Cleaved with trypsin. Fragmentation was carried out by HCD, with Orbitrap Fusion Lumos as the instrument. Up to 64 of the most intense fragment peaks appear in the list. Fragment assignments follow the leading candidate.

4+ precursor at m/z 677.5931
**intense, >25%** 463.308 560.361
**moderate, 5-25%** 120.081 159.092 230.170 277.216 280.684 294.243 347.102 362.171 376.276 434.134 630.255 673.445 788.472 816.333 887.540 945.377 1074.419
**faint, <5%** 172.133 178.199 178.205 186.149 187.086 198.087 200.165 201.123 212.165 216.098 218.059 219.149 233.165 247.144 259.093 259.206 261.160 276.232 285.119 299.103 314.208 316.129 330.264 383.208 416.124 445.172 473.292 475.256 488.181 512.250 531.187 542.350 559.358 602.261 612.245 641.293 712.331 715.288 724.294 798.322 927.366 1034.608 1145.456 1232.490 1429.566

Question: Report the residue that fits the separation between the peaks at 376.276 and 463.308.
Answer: Between the peaks lies a gap of 87.032, matching serine (S), for which the residue mass is 87.032.

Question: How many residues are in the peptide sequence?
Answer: A total of 22 residues.

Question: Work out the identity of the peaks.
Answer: 376.276 -> y1 | 463.308 -> y2 | 560.361 -> y3 | 280.684 -> y3²⁺ | 673.445 -> y4 | 788.472 -> y5 | 887.540 -> y6 | 1034.608 -> y7 | 218.059 -> b2 | 347.102 -> b3 | 434.134 -> b4 | 531.187 -> b5 | 630.255 -> b6 | 816.333 -> b7 | 945.377 -> b8 | 1074.419 -> b9 | 1145.456 -> b10 | 1232.490 -> b11 | 542.350 -> y3-H2O | 416.124 -> b4-H2O | 612.245 -> b6-H2O | 798.322 -> b7-H2O | 927.366 -> b8-H2O | 1429.566 -> b13-H2O | 602.261 -> a6 | 198.087 -> SQ-H2O internal | 201.123 -> SL internal | 216.098 -> SQ internal | 219.149 -> FV-CO internal | 233.165 -> LF-CO internal | 247.144 -> FV internal | 259.093 -> EE internal | 261.160 -> LF internal | 314.208 -> SLL internal | 316.129 -> WE internal | 362.171 -> FVD internal | 383.208 -> PVW internal | 445.172 -> WEE internal | 475.256 -> LFVD internal | 512.250 -> PVWE internal | 641.293 -> PVWEE internal | 712.331 -> PVWEEA internal | 120.081 -> Imm-F | 159.092 -> Imm-W | 230.170 -> intact tag

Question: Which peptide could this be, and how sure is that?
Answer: C(+57.02)GESPVWEEASQSLLFVDIPSK(+229.16) (confidence 0.99)